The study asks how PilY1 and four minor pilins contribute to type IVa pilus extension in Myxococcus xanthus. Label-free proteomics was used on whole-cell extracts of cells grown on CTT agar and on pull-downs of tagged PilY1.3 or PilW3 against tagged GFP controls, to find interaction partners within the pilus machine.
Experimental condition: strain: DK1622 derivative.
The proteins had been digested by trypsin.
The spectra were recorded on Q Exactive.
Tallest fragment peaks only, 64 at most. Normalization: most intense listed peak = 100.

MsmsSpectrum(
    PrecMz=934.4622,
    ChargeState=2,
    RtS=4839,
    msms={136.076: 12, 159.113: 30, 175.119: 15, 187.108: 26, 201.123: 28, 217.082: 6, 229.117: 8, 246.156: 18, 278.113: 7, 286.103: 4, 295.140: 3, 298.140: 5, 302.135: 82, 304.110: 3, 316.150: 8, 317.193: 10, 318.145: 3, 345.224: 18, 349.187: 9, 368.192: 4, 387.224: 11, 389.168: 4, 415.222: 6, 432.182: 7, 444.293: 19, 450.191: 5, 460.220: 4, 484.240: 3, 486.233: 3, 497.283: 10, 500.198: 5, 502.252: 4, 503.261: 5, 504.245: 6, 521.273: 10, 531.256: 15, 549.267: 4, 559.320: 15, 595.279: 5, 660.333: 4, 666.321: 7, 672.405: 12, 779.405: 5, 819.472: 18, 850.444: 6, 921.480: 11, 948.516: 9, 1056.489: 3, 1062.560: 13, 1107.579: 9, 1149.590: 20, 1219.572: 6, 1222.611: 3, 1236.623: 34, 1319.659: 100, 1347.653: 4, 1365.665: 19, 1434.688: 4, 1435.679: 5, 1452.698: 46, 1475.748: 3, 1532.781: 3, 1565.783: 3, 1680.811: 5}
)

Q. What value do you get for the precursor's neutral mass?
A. Neutral mass = 2 × (m/z − 1.00728) = 1866.910 Da.

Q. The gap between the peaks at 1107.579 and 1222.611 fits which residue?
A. It works out to 115.032, which fits aspartate (D) (residue mass 115.027).

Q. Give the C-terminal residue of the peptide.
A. R (arginine).

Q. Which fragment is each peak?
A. y1 +R (175.119) | y2 +A (246.156) | y3 +A (317.193) | y5 +YD (595.279) | y6 +A (666.321) | y7 +L (779.405) | y8 +A (850.444) | y9 +A (921.480) | y11 +SV (1107.579) | y12 +D (1222.611) | y13 +P (1319.659) | y13++ (660.333) | y15 +GV (1475.748) | y16 +G (1532.781) | b6 (549.267) | b3-H2O (318.145) | b6-H2O (531.256) | a6 (521.273) | internal-YGG (278.113) | Imm-Y (136.076)

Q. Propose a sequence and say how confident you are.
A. ATYGGVPDSVAALAYDAAR, 99%
Looks chimeric with: SVDISESSNEFLDVVAR (2+, m/z 933.96): b2 (187.108) | b3 (302.135) | y3 (345.224) | b4 (415.222) | y4 (444.293) | b5 (502.252) | y5 (559.320) | y6 (672.405) | y7 (819.472) | y8 (948.516) | y9 (1062.560) | y10 (1149.590) | y11 (1236.623) | y12 (1365.665) | y13 (1452.698) | y14 (1565.783) | y15 (1680.811)